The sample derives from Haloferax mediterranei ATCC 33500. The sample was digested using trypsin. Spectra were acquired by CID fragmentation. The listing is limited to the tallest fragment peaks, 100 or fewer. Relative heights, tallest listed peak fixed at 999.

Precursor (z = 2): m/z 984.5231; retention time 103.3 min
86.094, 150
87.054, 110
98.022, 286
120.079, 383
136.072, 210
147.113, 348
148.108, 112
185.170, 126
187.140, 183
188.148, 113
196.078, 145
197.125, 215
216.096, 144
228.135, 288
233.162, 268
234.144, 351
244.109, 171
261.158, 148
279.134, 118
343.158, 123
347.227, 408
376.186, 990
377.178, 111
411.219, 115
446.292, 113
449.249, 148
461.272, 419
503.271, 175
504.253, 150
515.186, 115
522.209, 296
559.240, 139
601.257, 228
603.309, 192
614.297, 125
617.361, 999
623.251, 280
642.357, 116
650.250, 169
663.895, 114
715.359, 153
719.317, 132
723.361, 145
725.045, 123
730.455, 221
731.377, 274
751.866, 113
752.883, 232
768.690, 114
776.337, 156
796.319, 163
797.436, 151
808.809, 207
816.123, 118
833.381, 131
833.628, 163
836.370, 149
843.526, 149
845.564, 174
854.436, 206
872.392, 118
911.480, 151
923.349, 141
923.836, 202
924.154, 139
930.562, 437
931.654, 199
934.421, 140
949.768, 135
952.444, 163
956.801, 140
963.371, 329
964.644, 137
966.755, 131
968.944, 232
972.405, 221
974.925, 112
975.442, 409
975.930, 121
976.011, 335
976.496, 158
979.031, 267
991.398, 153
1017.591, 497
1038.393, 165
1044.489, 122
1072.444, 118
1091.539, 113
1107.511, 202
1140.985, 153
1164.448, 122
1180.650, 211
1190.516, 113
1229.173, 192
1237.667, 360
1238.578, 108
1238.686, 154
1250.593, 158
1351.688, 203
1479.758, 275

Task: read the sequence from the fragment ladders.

Precursor neutral mass is 1967.032 Da (m/z 984.5231, charge state 2+).

Take water plus a proton (19.018) as the start and read the y series from the C-terminus:
y1 147.113: +128.095 = K
y2 234.144: +87.031 = S
y3 347.227: +113.083 = L/I
y4 446.292: +99.065 = V
y6 617.361: +171.069 = a gap that fits G + N (order open)
y7 730.455: +113.094 = L/I
y8 843.526: +113.071 = L/I
y9 930.562: +87.036 = S
y10 1017.591: +87.029 = S
y11 1180.650: +163.059 = Y
y12 1237.667: +57.017 = G
y14 1479.758: +242.091 = a gap that fits N + Q (order open)
MH+ exceeds the last y ion by 488.28, corresponding to a stretch of undetermined residues

b series (read from the N-terminus; start 1.007, a proton):
b2 261.158: +260.151 = a gap that fits F + L/I (order open)
b3 376.186: +115.028 = D
b5 603.309: +227.123 = a gap that fits A + R, or L/I + N, or Q + V (order open)
b6 731.377: +128.068 = Q
b? 1351.688: +620.311 = a stretch of undetermined residues

b 376.186 plus y 1479.758 differs from the neutral mass plus two protons by 113.10 = L/I
b 603.309 plus y 1479.758 differs from the neutral mass plus two protons by 114.02 = N

Partial sequence: [gap 260.151]DLNQGYSSLL[gap 171.069]VLSK. Leu and Ile weigh the same, so both are written L.

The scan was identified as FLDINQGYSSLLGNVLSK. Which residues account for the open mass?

260.151 Da is FL, whose residues add up to 260.152.
171.069 Da is GN, whose residues add up to 171.064.
Peptide mass: 1967.036 Da (calculated).

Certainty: very strong, 99%
Marked peaks:
Imm-L/I 86.094
Imm-N 87.054
Imm-F 120.079
y1+ 147.113
a2+ 233.162
y2+ 234.144
b2+ 261.158
int. DIN 343.158
y3+ 347.227
b3+ 376.186
y4+ 446.292
b5+ 603.309
y6+ 617.361
y7+ 730.455
b6+ 731.377
y8+ 843.526
y16++ 854.436
y9+ 930.562
b8-NH3+ 934.421
parent-NH3++ 976.011
y10+ 1017.591
b10-H2O+ 1107.511
y11+ 1180.650
y12+ 1237.667
b12+ 1351.688
y14+ 1479.758